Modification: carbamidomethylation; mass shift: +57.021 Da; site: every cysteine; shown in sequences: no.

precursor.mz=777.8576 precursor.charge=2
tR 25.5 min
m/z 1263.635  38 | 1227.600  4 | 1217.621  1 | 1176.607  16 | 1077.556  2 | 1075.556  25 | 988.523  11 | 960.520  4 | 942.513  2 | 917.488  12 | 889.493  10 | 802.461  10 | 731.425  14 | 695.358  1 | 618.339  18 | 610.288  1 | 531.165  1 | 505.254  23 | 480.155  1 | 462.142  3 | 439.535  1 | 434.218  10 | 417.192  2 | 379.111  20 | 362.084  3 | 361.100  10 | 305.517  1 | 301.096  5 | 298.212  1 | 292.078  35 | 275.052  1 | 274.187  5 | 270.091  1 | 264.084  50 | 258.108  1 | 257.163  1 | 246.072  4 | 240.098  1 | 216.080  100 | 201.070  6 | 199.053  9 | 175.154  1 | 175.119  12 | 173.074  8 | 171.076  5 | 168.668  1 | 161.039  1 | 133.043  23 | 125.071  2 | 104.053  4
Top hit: CMSTS(fo)ASALLACVR (prob. 50%); or CMSTSAS(fo)ALLACVR (prob. 40%)
Positional isomers that this scan does not fully resolve.
Observed mass: 1553.701 Da
Peak labels, taking the likeliest candidate:
104.053 imm M
133.043 a1
175.119 y1
257.163 y2-17
264.084 a2
274.187 y2
292.078 b2
298.212 int(ALL)
361.100 b3-18
379.111 b3
417.192 y3-17
434.218 y3
462.142 b4-18
480.155 b4
505.254 y4
618.339 y5
731.425 y6
802.461 y7
889.493 y8
942.513 y9-18
960.520 y9
1075.556 y10
1176.607 y11
1263.635 y12

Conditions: The sample originates from Homo sapiens. Sample conditions: strain: HEK293T; material: cell lysate; genotype: transient expression of GFP-TLNRD1; treatment: GFP-TLNRD1 bait; medium: DMEM with 10% fetal bovine serum; extract: GFP-Trap pulldown. enzyme=trypsin. Data were collected with HCD fragmentation on Orbitrap Fusion Lumos.